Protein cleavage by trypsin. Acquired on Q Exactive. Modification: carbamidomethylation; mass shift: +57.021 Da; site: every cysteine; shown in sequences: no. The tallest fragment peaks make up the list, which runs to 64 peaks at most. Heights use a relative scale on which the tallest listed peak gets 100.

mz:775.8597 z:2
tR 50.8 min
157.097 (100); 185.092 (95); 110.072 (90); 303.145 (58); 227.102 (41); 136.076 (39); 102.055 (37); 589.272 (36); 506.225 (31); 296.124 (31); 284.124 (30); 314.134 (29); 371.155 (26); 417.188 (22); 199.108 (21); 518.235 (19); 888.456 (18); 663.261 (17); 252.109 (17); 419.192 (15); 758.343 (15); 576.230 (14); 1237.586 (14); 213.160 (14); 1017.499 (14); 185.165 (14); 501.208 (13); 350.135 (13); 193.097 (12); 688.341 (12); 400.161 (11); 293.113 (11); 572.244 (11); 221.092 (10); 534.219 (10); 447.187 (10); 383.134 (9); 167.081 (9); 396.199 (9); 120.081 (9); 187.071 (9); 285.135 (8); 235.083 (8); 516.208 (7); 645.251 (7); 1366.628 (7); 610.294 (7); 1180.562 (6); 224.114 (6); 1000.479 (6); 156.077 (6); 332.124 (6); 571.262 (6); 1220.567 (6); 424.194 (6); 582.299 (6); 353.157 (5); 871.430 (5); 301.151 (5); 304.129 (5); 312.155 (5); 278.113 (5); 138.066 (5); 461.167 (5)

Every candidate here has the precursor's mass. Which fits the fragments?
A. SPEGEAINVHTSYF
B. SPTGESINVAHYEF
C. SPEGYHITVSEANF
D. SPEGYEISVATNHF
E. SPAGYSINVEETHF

D. Matched b and y ions per candidate: 6 for A, 2 for B, 8 for C, 15 for D and 3 for E.

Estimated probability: 99%
Peak annotations: 102.055 is imm(E), 110.072 is imm(H), 120.081 is imm(F), 136.076 is imm(Y), 157.097 is a2, 167.081 is b2-H2O, 185.092 is b2, 187.071 is int(EG), 193.097 is int(GY-CO), 199.108 is int(PE-CO), 221.092 is int(GY), 224.114 is int(NH-CO), 227.102 is int(PE), 252.109 is int(NH), 284.124 is int(PEG), 285.135 is y2-H2O, 293.113 is int(YE), 296.124 is b3-H2O, 303.145 is y2, 314.134 is b3, 332.124 is int(EGY-H2O), 350.135 is int(EGY), 353.157 is int(TNH), 371.155 is b4, 400.161 is y3-NH3, 417.188 is y3, 424.194 is int(ATNH), 447.187 is int(PEGY), 501.208 is y4-NH3, 506.225 is a5, 516.208 is b5-H2O, 518.235 is y4, 534.219 is b5, 571.262 is y5-H2O, 572.244 is y5-NH3, 576.230 is int(PEGYE), 589.272 is y5, 610.294 is y11-H2O++, 645.251 is b6-H2O, 663.261 is b6, 688.341 is y6, 871.430 is y8-NH3, 888.456 is y8, 1000.479 is y9-NH3, 1017.499 is y9, 1180.562 is y10, 1220.567 is y11-NH3, 1237.586 is y11, 1366.628 is y12